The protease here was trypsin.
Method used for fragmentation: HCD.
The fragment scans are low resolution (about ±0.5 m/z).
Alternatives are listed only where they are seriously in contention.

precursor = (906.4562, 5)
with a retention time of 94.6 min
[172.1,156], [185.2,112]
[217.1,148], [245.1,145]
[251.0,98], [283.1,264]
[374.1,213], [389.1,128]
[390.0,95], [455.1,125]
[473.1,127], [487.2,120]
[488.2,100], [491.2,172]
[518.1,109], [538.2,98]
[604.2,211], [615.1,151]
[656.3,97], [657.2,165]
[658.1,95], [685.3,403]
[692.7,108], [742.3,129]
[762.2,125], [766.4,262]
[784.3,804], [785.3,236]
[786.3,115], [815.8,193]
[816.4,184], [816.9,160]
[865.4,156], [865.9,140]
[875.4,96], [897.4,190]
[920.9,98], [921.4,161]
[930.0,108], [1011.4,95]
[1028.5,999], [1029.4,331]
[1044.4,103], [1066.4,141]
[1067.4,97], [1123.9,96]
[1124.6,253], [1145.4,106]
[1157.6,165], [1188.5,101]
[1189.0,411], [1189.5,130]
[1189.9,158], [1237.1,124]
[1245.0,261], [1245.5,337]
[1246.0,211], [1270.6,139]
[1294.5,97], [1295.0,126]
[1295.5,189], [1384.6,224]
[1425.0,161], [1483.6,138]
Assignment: LHTDAFVPGQPFELQFLVLENEYQ[Ammonia-loss]VFVNNKPIC[Carbamidomethyl]QFAHR 65%; LHTDAFVPGQPFELQFLVLEN[Ammonia-loss]EYQVFVNNKPIC[Carbamidomethyl]QFAHR 10%
Neutral mass: 4527.245 Da
Annotated peaks, taking the likeliest candidate: 251.0 b(2), 538.2 b(5), 685.3 b(6), 742.3 y(12)²⁺, 766.4 b(7)-H2O, 784.3 b(7), 785.3 b(7) 13C, 920.9 y(15)²⁺, 1028.5 y(8), 1029.4 y(8) 13C, 1066.4 b(10), 1067.4 b(10) 13C, 1145.4 b(11)-H2O, 1189.0 y(19)²⁺, 1245.5 y(20)²⁺, 1270.6 y(10), 1295.0 y(21)²⁺, 1384.6 y(11), 1425.0 y(23)²⁺, 1483.6 y(12)